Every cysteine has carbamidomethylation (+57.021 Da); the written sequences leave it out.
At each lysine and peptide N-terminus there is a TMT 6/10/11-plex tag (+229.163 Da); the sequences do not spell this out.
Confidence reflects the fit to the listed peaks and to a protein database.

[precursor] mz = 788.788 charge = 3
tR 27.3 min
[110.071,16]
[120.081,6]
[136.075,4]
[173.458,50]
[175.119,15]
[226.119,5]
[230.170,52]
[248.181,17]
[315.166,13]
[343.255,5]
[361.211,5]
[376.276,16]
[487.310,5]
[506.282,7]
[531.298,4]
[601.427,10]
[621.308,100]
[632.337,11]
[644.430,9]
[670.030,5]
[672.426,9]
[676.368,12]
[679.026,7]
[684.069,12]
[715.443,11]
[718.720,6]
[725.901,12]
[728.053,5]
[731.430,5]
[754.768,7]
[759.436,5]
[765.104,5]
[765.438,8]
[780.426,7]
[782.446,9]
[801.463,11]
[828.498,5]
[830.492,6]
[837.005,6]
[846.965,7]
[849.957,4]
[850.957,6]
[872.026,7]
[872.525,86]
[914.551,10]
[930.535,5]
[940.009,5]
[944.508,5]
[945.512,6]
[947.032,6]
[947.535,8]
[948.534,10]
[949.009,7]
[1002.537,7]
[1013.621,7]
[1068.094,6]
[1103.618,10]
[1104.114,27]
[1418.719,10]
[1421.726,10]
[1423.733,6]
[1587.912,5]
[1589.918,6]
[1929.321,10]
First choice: FEDPKFEVIEKPQA (high, 99%)
Modified residues: only the fixed ones; Formula: C102[13C]12H177N20[15N]3O30; Calculated monoisotopic mass: 2363.3345 Da; Backbone bonds with an ion: 7 of 13; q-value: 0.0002; Organism: Homo sapiens; Neutral mass: 2363.342 Da; Order not fixed by the main ion series: F1-E2, P4-E7, P12-A14
Fragment assignments:
315.166: y3
672.426: y4
801.463: y5
914.551: y6
1013.621: y7
872.525: y11 2+
506.282: b2
621.308: b3
676.368: b7 2+
725.901: b8 2+
782.446: b9 2+
846.965: b10 2+
731.430: int. PKFE
830.492: int. PKFEV
120.081: F immonium
230.170: intact tag

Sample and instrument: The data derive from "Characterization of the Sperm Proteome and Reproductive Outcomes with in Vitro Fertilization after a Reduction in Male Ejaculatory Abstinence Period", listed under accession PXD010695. Material from Homo sapiens was analysed. Digestion enzyme: trypsin. MS instrument: Orbitrap Fusion | fragmentation: HCD.